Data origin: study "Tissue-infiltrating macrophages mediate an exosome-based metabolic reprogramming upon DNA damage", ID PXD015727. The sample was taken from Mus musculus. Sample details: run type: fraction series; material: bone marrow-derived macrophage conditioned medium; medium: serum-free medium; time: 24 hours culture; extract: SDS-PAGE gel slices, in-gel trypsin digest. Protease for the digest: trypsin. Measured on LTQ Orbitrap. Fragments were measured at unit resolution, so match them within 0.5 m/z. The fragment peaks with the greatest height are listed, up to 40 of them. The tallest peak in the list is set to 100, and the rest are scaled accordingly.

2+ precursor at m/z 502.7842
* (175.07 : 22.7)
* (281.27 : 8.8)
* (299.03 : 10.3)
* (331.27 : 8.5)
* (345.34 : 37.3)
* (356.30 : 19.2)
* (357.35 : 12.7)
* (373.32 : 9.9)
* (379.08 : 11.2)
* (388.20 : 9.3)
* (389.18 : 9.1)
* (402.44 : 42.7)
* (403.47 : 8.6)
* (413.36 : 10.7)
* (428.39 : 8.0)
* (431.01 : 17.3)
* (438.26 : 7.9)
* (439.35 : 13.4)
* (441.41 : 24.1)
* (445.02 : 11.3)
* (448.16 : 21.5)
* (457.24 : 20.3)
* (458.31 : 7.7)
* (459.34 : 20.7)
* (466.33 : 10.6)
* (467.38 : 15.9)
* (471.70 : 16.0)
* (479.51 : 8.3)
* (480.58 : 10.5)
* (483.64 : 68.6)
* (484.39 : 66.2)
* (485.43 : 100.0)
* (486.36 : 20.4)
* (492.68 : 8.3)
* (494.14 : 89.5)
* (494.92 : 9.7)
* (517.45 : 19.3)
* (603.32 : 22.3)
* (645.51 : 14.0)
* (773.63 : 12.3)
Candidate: (cam)-SSQKDKVR
Reliability: 50%
Could also be: n/a
Explained peaks:
y_1 +R	175.07
y_3 +KV	402.44
y_4 +D	517.45
y_5 +K	645.51
y_6 +Q	773.63
y_7 2+ +S	431.01
b_5	603.32
p-H2O 2+	494.14
y_3 isotope	403.47